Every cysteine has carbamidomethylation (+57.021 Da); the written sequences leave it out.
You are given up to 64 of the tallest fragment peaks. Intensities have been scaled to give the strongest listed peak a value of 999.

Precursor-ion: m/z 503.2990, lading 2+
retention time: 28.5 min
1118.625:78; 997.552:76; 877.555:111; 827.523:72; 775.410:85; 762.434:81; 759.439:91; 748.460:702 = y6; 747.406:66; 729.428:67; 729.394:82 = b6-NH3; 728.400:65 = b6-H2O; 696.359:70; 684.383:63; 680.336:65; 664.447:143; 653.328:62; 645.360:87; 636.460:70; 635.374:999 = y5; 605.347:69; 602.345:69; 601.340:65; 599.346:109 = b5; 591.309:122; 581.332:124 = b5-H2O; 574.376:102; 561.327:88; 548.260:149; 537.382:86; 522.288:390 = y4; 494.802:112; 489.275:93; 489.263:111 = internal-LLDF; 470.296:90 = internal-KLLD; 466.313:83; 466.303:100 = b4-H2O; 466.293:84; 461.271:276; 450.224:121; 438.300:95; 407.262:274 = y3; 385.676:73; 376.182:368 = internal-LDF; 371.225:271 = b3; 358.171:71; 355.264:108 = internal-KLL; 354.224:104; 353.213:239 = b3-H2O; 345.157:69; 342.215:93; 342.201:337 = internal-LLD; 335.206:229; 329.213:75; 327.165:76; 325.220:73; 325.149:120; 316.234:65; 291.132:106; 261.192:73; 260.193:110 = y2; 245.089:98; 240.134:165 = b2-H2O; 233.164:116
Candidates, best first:
- EKLLDFIK - 99%
Chemical formula: C48H80N10O13
Monoisotopic mass: 1004.5906 Da
Precursor error: -7.1 ppm
Explained intensity: 52%
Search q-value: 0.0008
From protein: Protein disulfide-isomerase (P4hb, P09103)
Protein positions: 225-232
Organism: Mus musculus
Measured neutral mass: 1004.583 Da
Residues whose order the peaks leave open: E1-K2, I7-K8

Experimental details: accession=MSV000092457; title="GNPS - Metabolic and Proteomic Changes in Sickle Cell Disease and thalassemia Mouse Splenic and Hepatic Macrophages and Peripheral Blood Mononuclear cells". organism=Mus musculus. The study asks how macrophage metabolism and proteome are reprogrammed in two mouse models of beta-globin disorders: Berkeley sickle cell mice (Berk-ss) and beta-thalassemia mice (Hbbth3/+). Both are compared with background C57BL6/J mice. Spleen macrophages, liver macrophages and peripheral blood mononuclear cells were profiled by metabolomics and proteomics. Sample details: material: spleen macrophages; health: beta-thalassemia; genotype: Hbbth3/+ (heterozygous beta1/beta2 globin deletion). The protease here was trypsin. The mass spectrometer used for acquisition was timsTOF Pro 2.